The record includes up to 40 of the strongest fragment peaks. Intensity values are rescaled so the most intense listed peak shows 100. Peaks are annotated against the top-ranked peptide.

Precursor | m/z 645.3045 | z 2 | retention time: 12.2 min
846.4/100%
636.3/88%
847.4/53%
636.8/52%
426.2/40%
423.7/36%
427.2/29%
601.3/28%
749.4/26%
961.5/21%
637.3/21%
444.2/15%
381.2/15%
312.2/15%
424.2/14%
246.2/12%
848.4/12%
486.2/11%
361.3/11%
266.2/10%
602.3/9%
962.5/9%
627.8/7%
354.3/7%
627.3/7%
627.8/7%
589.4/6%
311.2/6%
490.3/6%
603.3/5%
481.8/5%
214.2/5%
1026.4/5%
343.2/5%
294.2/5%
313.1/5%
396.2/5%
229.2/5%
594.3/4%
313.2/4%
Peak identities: 246.2 y2 +VK | 361.3 y3 +D | 490.3 y4 +E | 589.4 y5 +V | 749.4 y6 +C(+57.02) | 846.4 y7 +P | 423.7 y7(2+) | 961.5 y8 +D | 444.2 b4 | 229.2 y2-NH3 | 343.2 y3-H2O | 311.2 b3-H2O | 312.2 b3-NH3 | 426.2 b4-H2O | 1026.4 b9-H2O | 636.3 p-H2O(2+) | 847.4 y7 isotope | 962.5 y8 isotope
Peptide call: QSLDPC(+57.02)VEDVK
Certainty: 99%
Formula: C53H88N14O21S
Precursor mass error: -1.9 ppm
Cleavages seen: 7 of 10
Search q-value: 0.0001
Organism: Saccharomyces cerevisiae

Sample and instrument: The sample is from Saccharomyces cerevisiae. Recorded for this sample: strain: BY4741; material: isolated vacuoles; genotype: vps35 deletion; time: stationary phase. Digestion protease: trypsin. Low-resolution MS/MS; allow 0.5 m/z on fragment masses.